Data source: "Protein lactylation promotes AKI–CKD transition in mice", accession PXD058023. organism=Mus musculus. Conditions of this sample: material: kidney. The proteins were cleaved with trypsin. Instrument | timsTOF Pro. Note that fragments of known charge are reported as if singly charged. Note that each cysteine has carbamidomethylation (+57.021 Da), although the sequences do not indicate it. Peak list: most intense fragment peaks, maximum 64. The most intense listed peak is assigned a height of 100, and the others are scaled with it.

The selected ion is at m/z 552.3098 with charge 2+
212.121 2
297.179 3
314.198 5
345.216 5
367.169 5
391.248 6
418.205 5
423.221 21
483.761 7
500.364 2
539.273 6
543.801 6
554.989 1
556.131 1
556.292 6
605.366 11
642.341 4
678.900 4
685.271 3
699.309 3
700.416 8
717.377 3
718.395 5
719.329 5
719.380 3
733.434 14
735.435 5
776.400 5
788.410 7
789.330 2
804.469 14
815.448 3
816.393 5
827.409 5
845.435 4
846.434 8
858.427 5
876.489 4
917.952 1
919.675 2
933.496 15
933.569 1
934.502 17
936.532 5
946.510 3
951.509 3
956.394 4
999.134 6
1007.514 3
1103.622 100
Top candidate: AVEAQK[+86.0368]LMK (prob. 0.65) / AVEAQKLMK[+86.0368] (prob. 0.25)
Protein: Exocyst complex component 5 (Exoc5, Q3TPX4) | Protein positions: 127-135 | Taxon: Mus musculus | Measured neutral mass: 1102.605 Da
Peaks accounted for for the first candidate:
543.801 → prec-NH3 2+
605.366 → y4
733.434 → y5
804.469 → y6
933.496 → y7